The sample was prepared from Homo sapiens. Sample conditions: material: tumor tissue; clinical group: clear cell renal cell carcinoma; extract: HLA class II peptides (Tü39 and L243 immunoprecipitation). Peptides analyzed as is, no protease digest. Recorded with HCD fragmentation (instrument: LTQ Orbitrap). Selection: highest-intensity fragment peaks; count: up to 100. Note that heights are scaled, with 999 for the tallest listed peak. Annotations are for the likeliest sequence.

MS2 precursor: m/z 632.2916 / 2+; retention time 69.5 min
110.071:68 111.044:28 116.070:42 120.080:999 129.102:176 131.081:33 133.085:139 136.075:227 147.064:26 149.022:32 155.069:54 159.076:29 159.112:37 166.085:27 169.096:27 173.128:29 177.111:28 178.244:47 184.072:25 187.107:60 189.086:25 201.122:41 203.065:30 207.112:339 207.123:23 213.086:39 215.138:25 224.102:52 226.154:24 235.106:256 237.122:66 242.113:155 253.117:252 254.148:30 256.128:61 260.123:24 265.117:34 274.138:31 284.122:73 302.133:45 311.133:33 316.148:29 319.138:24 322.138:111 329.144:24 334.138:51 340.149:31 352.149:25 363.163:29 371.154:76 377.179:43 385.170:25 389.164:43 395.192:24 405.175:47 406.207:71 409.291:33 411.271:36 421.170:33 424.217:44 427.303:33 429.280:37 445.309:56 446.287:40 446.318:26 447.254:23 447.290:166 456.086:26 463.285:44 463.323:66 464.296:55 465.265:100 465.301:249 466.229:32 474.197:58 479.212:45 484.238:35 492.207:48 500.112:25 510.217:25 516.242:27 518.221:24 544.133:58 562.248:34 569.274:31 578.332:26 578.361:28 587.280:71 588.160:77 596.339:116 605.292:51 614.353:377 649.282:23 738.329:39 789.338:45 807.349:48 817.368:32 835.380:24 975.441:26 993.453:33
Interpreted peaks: 253.117 y2 +FS | 340.149 y3 +S | 159.076 b2 +AS | 260.123 b3 +T | 510.217 b5 +YS | 738.329 b7 +ID | 235.106 y2-H2O | 322.138 y3-H2O | 242.113 b3-H2O | 405.175 b4-H2O | 492.207 b5-H2O | 605.292 b6-H2O | 807.349 b8-H2O | 993.453 b10-H2O | 131.081 a2 | 256.128 int SVS-H2O | 274.138 int SVS | 284.122 int DSV-H2O | 302.133 int DSV | 316.148 int SID | 334.138 int STY-H2O | 352.149 int STY | 389.164 int DSVS | 479.212 int YSID | 120.080 immonium F | 136.075 immonium Y
Top hit: ASTYSIDSVSFS
Estimated confidence: secure
Modified residues: none | Theoretical neutral mass: 1262.5667 Da | Precursor mass error: +1.6 ppm | Bond coverage: 6 of 11 | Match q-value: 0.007 | Precursor neutral mass: 1262.569 Da | Residues whose order the peaks leave open: A1-S2, Y4-S5, I6-D7, S8-V9, F11-S12